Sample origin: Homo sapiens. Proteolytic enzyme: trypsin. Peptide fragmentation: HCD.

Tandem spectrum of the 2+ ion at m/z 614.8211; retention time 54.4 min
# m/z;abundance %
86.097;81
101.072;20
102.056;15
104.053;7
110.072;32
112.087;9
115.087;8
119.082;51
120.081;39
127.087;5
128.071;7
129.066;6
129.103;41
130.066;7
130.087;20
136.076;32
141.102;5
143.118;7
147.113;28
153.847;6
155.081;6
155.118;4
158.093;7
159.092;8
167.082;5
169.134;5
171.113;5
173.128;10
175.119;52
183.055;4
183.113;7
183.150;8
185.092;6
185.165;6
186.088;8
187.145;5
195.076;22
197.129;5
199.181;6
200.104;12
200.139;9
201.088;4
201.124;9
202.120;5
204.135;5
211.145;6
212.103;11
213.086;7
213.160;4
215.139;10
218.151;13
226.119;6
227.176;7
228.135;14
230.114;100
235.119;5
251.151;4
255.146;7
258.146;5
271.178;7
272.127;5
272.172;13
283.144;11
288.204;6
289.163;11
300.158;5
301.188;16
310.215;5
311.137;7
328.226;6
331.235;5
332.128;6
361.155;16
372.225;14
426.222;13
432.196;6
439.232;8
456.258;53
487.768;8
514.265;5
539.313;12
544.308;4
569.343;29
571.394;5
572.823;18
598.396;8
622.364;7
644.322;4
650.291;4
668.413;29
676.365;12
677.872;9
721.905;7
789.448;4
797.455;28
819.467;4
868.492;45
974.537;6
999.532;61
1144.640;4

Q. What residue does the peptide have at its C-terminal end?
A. That is arginine (R).

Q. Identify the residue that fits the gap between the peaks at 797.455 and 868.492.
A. The residue matching the gap of 71.037 is alanine (A), residue mass 71.037.

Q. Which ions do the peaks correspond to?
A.
86.097,imm(L/I)
101.072,imm(Q)
102.056,imm(E)
104.053,imm(M)
112.087,imm(R-NH3)
158.093,y1-NH3
167.082,int PS-H2O
175.119,y1
183.150,int LP-CO
185.092,int PS
185.165,int VL-CO
201.088,int AE
202.120,a2
211.145,int LP
212.103,b2-H2O
213.086,b2-NH3
213.160,int VL
230.114,b2
255.146,y2-NH3
272.172,y2
300.158,int AEV
310.215,int VLP
332.128,int MAE
361.155,b3
432.196,b4
439.232,y4-NH3
456.258,y4
569.343,y5
668.413,y6
797.455,y7
868.492,y8
999.532,y9

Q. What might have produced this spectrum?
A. TQMAEVLPSPR (secure, 99%)

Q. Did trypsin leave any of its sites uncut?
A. Missed cleavages: none.

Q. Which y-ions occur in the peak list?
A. y1, y2, y4, y5, y6, y7, y8 and y9.

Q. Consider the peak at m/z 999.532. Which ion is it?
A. The signal at m/z 999.532 corresponds to y9, namely the last 9 residues (MAEVLPSPR), charge 1+.